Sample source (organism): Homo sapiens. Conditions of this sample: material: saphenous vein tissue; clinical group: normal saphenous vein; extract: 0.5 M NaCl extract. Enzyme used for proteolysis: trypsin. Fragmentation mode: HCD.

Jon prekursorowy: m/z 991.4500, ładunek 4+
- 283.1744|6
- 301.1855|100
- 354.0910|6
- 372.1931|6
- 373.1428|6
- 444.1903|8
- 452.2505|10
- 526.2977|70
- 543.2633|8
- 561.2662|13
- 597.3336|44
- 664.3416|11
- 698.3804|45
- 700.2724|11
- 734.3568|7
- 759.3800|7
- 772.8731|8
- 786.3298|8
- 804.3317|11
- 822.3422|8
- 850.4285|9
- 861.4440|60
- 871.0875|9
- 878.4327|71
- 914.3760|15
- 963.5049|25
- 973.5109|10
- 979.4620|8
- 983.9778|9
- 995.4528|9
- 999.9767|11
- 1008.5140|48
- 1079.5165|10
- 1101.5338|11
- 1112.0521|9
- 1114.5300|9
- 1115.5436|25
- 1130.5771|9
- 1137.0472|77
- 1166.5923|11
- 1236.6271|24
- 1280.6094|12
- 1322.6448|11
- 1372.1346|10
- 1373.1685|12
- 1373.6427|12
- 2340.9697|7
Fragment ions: 301.19 y3, 526.30 y5, 597.33 y6, 698.38 y7, 861.44 y8, 1008.51 y9, 1236.63 y11, 561.27 b5, 822.34 b7, 283.17 y3-H2O, 734.36 y13-NH3^2, 444.19 b4-H2O, 543.26 b5-H2O, 804.33 b7-H2O
Top candidate: VTC[Carbamidomethyl]TVC[Carbamidomethyl]TPDGSEVDVDVVENEDGTFDIFYTAPQPGK at M+1 [0.90]
PTMs: carbamidomethylation on C3 and carbamidomethylation on C6; Formula: C170H257N41O64S2; Calculated monoisotopic mass: 3960.7557 Da; Matched intensity: 49%; From protein: Filamin-A (FLNA, P21333)